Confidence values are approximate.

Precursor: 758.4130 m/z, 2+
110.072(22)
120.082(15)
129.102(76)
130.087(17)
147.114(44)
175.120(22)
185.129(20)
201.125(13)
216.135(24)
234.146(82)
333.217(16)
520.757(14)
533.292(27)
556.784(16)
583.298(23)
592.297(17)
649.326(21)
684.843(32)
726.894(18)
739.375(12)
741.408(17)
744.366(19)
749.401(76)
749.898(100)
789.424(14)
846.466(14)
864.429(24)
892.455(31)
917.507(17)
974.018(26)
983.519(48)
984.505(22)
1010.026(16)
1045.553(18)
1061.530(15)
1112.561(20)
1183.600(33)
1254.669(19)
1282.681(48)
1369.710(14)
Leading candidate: QEIDRILDEAVSK
Estimated probability: 90%
Alternative assignments: n/a
Modifications: none
Error: +11.5 ppm
Backbone bonds with an ion: 5 of 12
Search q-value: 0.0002
Protein: Selenocysteine-specific elongation factor (DEACI_0437, A0A8S0W1S3)
Taxon: Acididesulfobacillus acetoxydans
Ions assigned:
129.102 y1-H2O
130.087 y1-NH3
147.114 y1
216.135 y2-H2O
234.146 y2
333.217 y3
533.292 y5
556.784 b9++
583.298 b10-H2O++
592.297 b10++
744.366 y7-NH3
749.401 precursor-H2O++
749.898 precursor-NH3++
983.519 b8
1112.561 b9
1183.600 b10
1254.669 a11
1282.681 b11
1369.710 b12

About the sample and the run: Derived from Acididesulfobacillus acetoxydans. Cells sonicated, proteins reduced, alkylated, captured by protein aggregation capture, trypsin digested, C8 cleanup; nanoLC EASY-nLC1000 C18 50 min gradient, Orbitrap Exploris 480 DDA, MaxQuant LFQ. Sample conditions: strain: DSM 29876; material: cells; medium: anoxic basal medium with glycerol and yeast extract; time: mid-exponential phase; treatment: nitrate as electron acceptor (20 mM nitrate). Digestion was done with trypsin. MS/MS on Orbitrap Exploris 480, fragmentation by HCD.